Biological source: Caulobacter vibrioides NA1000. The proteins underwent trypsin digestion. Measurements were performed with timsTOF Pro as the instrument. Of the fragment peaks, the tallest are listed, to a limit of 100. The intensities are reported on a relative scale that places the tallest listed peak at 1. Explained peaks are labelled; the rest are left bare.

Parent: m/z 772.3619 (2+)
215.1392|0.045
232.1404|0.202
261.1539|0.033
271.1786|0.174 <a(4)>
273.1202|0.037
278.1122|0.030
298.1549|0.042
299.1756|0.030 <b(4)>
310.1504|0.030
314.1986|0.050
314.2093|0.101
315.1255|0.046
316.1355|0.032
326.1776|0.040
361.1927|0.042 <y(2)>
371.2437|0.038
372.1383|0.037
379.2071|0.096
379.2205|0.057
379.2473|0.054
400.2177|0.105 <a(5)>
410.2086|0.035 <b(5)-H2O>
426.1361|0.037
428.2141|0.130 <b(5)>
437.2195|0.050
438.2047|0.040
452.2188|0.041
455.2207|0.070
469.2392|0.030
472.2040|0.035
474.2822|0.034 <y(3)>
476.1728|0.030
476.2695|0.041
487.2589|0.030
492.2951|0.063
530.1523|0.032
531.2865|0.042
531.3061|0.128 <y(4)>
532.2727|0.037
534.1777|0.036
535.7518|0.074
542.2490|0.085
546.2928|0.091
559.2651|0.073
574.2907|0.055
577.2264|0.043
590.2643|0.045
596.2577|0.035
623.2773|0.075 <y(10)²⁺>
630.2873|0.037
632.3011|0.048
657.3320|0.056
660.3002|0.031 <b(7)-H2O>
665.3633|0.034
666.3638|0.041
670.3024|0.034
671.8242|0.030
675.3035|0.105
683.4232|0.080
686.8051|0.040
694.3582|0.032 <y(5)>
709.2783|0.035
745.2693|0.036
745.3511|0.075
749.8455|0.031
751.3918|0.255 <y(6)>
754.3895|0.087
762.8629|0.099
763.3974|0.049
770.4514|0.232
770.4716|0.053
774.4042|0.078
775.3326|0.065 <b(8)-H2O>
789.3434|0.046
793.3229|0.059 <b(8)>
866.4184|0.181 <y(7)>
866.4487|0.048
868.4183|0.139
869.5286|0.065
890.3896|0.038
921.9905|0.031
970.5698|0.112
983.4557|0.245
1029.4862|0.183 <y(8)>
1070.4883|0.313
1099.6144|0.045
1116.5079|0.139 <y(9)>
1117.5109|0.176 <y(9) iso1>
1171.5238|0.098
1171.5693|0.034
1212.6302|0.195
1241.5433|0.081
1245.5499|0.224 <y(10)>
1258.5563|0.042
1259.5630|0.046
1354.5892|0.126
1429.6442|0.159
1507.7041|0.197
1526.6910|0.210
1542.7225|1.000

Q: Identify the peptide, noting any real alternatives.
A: GAGIESYDGYGLWR [99%]
Apparently also in the isolation window: TIVMETVSGIAAPVR, 2+, precursor 772.43. Ions: b(2) 215.14, b(3) 314.21, b(5) 574.29, y(7) 683.42, y(8) 770.45, b(7) 774.40, y(10) 970.57, y(11) 1099.61